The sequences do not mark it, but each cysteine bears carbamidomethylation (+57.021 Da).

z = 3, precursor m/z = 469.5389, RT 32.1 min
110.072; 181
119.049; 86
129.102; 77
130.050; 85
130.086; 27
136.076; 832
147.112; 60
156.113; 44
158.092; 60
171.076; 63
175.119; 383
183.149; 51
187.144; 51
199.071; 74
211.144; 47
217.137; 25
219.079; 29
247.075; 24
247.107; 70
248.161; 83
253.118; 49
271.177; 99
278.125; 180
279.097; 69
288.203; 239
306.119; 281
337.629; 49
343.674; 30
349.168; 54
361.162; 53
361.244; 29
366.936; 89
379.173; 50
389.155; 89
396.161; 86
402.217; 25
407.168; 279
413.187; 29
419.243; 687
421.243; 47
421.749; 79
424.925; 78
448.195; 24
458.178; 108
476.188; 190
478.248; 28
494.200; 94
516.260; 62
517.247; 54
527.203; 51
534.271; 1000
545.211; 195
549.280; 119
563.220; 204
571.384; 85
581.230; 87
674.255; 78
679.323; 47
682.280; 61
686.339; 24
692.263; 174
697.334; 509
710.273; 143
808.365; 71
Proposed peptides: {"[Gln->pyro-Glu]-QGHTSSEYDMLR": 0.99}
Chemical formula: C58H87N17O22S; Error: +1.2 ppm; Share of listed intensity explained: 74%; Bond coverage: 9 of 11; Taxon: Homo sapiens; Neutral mass: 1405.595 Da; Order not shown by the fragments: Q1-H3
Annotation:
y4: 534.271
immonium Y: 136.076
y3: 419.243
y5: 697.334
y1: 175.119
b3: 306.119
b4: 407.168
y2: 288.203
b6-H2O: 563.220
b5-H2O: 476.188
immonium H: 110.072
a3: 278.125
b7-H2O: 692.263
b7: 710.273
y2-NH3: 271.177
b5: 494.200
b4-H2O: 389.155
b6: 581.230
y6-H2O: 808.365
int(YD): 279.097
y4-H2O: 516.260
a7: 682.280
y1-NH3: 158.092
y5++: 349.168
y4-NH3: 517.247
a4: 379.173
y5-H2O: 679.323
int(DM-CO): 219.079
y3-NH3: 402.217
int(DM): 247.075

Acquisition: organism=Homo sapiens. Proteolysis: trypsin. The spectra were recorded with HCD fragmentation.